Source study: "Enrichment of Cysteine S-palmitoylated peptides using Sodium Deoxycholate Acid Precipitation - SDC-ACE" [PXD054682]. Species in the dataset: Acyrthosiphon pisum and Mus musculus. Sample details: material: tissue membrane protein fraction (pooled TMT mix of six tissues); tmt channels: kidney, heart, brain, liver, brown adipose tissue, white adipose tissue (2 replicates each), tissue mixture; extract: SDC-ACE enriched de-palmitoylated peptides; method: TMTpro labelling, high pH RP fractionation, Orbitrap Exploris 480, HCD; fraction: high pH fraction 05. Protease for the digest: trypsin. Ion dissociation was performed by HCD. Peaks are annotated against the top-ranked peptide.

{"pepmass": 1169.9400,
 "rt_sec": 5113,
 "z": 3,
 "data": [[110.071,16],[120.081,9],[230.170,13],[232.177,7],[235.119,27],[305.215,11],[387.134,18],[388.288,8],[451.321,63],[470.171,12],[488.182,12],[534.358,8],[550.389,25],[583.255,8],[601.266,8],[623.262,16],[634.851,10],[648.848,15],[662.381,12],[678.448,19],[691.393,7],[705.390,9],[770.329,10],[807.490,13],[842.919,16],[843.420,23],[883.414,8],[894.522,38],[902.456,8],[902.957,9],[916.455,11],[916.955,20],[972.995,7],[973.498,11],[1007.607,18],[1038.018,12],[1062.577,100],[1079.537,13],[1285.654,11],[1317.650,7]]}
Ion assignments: 451.321 y1 | 550.389 y2 | 678.448 y3 | 807.490 y4 | 894.522 y5 | 1007.607 y6 | 1062.577 b7 | 648.848 b9^2 | 705.390 b10^2 | 842.919 b12^2 | 916.455 b13^2 | 972.995 b14^2 | 1079.537 b16-NH3^2 | 235.119 internal PH | 623.262 internal PHLC(cam)D | 662.381 internal DK(tmtpro)N | 770.329 internal PHLC(cam)DF | 110.071 immonium H | 120.081 immonium F | 305.215 cleaved tag | 843.420 b12^2 13C | 916.955 b13^2 13C | 973.498 b14^2 13C
First choice: LATDK(tmtpro)NDPHLC(cam)DFIETYYLSEQVK(tmtpro)
Estimated confidence: 99%
Modified residues: a TMTpro tag on K5, carbamidomethylation on C11 and a TMTpro tag on K24
Precursor mass error: +2.7 ppm
Matched intensity: 75%
Bond coverage: 12 of 23
Organism: Mus musculus
Precursor neutral mass: 3506.798 Da
Stretches of unproven order: L1-D7, P8-H9, C11-D12, E15-Y18